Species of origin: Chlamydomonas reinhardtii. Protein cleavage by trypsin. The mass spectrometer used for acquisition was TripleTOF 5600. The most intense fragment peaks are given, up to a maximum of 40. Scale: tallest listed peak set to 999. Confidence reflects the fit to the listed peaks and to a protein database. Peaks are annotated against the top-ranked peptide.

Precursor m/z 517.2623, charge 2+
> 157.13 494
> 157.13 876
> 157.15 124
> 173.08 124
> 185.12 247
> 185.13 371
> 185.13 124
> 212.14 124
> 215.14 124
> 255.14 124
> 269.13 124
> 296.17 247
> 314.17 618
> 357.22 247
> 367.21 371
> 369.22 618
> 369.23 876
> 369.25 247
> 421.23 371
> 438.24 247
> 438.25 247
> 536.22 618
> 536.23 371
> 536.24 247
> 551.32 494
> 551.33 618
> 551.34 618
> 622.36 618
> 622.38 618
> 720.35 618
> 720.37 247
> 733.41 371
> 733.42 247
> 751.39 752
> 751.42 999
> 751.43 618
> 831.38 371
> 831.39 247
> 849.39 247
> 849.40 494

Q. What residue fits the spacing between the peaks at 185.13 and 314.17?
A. The residue matching the gap of 129.04 is glutamate (E), residue mass 129.04.

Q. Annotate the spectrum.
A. 369.23 = y3 +PPR, 536.22 = y4 +S[Phospho], 720.35 = y6 +AL, 849.39 = y7 +E, 185.13 = b2 +AL, 314.17 = b3 +E, 255.14 = y2-NH3, 438.25 = y4-H3PO4, 551.33 = y5-H3PO4, 751.42 = y7-H3PO4, 831.38 = y7-H2O, 157.13 = a2

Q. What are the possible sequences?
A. ALEALS[Phospho]PPR
Certainty: very high, 99%

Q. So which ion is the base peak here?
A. m/z 751.42 represents y7-H3PO4, namely the last 7 residues (EALSPPR), charge 1+ after loss of phosphoric acid.